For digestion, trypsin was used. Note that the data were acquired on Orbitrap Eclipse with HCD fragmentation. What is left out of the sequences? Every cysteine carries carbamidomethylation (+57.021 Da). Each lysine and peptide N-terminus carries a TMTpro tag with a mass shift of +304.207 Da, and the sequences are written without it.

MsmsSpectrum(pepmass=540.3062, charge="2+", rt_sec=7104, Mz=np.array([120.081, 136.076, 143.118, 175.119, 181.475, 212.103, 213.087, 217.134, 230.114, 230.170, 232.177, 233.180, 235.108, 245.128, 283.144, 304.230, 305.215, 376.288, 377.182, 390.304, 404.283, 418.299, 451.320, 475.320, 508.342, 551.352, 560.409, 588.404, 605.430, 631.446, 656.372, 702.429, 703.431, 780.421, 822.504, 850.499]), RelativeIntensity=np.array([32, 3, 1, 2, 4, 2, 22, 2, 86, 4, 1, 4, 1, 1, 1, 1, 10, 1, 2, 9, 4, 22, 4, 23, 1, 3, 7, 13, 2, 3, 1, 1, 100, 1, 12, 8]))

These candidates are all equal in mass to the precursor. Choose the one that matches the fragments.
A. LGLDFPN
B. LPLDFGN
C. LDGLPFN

Choose A, LGLDFPN. Matched b and y ions per candidate: 7 for A, 1 for B and 3 for C.

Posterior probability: 0.95
Interpreted peaks: b4 = 703.43 | y2 = 230.11 | immonium F = 120.08 | b2 = 475.32 | b1 = 418.30 | y2-NH3 = 213.09 | b3 = 588.40 | a5 = 822.50 | cleaved tag = 305.22 | a1 = 390.30 | b5 = 850.50 | a3 = 560.41 | y3 = 377.18 | y2-H2O = 212.10 | internal-FP-CO = 217.13 | internal-FP = 245.13